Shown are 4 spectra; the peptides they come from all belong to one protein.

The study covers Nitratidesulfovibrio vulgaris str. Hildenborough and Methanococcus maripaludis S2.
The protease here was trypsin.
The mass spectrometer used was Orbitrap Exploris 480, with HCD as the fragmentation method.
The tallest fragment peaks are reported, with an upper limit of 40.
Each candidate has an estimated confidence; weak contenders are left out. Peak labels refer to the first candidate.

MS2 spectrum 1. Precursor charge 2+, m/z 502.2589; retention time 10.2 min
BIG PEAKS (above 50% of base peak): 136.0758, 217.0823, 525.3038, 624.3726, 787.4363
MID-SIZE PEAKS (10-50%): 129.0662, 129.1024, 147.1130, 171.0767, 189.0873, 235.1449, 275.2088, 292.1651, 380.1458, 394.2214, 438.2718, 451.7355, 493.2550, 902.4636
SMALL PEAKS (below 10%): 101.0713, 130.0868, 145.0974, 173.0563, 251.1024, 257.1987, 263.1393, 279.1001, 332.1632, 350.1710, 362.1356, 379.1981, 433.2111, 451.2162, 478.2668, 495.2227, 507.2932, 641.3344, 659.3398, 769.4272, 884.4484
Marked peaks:
y1 +K: 147.1130
y2 +K: 275.2088
y3 +Y: 438.2718
y4 +S: 525.3038
y5 +V: 624.3726
y6 +Y: 787.4363
y6(2+): 394.2214
y7 +D: 902.4636
y7(2+): 451.7355
b2 +TD: 217.0823
b3 +Y: 380.1458
y1-18: 129.1024
y1-17: 130.0868
y2-18: 257.1987
y4-18: 507.2932
y6-18: 769.4272
y7-18: 884.4484
b3-18: 362.1356
a2: 189.0873
precursor-18(2+): 493.2550
internal YV-28: 235.1449
internal SY: 251.1024
internal YV: 263.1393
internal DY: 279.1001
internal YK: 292.1651
internal YVS-18: 332.1632
internal YVS: 350.1710
internal SYK: 379.1981
internal VSYK: 478.2668
imm. Y: 136.0758
Peptide call: TDYVSYKK
Reliability: confident, 99%

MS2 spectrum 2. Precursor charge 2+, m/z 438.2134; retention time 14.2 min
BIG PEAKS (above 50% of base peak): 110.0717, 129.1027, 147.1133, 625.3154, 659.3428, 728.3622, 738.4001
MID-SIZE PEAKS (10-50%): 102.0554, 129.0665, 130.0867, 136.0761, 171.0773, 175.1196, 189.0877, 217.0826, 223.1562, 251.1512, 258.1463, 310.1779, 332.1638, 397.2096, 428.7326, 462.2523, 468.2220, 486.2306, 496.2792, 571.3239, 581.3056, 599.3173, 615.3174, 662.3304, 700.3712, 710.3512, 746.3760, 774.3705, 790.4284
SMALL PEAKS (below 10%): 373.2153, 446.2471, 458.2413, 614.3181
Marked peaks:
y1 +K: 147.1133
y2 +Y: 310.1779
y3 +S: 397.2096
y4 +V: 496.2792
y5 +Y: 659.3428
y6 +D: 774.3705
b2 +TD: 217.0826
y1-18: 129.1027
y1-17: 130.0867
a2: 189.0877
imm. Y: 136.0761
Peptide call: TDYVSYK
Reliability: confident, 99%

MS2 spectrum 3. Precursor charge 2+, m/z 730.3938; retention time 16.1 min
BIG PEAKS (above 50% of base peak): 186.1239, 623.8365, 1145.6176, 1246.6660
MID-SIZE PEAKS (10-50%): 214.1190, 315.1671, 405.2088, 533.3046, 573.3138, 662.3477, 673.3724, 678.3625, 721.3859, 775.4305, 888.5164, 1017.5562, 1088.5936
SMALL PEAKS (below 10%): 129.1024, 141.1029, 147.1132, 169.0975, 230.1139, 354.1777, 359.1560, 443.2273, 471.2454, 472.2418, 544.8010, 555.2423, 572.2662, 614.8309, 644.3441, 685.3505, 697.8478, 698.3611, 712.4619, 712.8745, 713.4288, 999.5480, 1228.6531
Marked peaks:
y1 +K: 147.1132
y5: 405.2088
y6 +K: 533.3046
y7 +E: 662.3477
y8 +I: 775.4305
y9 +L: 888.5164
y10 +E: 1017.5562
y11 +A: 1088.5936
y11(2+): 544.8010
y12 +G: 1145.6176
y12(2+): 573.3138
y13 +T: 1246.6660
y13(2+): 623.8365
y14(2+) +V: 673.3724
b2 +NV: 214.1190
b3 +T: 315.1671
b5 +GA: 443.2273
b6 +E: 572.2662
b7 +L: 685.3505
y1-18: 129.1024
y10-18: 999.5480
y13-18: 1228.6531
y13-18(2+): 614.8309
b4-18: 354.1777
b6-17: 555.2423
a2: 186.1239
precursor-18(2+): 721.3859
internal TGA: 230.1139
internal TGAE: 359.1560
Peptide call: NVTGAELIEKGGGSK
Reliability: confident, 99%

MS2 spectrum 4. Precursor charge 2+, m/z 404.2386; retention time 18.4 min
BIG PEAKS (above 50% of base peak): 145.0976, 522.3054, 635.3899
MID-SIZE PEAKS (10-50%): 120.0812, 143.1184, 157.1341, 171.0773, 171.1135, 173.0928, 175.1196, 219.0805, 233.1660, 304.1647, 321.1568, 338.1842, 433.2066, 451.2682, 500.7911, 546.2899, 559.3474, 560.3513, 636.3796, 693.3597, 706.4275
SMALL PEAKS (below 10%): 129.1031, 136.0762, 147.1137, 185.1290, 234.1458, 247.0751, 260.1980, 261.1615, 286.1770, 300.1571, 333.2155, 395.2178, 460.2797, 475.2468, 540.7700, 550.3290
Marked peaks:
y1 +R: 175.1196
y2 +Y: 338.1842
y3 +I: 451.2682
y4 +A: 522.3054
y5 +I: 635.3899
y6 +A: 706.4275
b2 +TA: 173.0928
b3 +I: 286.1770
y2-17: 321.1568
a2: 145.0976
internal AI-28: 157.1341
internal AI: 185.1290
imm. Y: 136.0762
Peptide call: TAIAIYR
Reliability: probable, 90%

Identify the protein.
TiaS-like TCKD domain-containing protein (MMP1593, Q6LWW1, Methanococcus maripaludis).

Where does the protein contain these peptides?
TDYVSYK (2-8), TDYVSYKK (2-9), NVTGAELIEKGGGSK (111-125), TAIAIYR (226-232).

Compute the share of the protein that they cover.
Of 301 residues, they cover 30 (10%).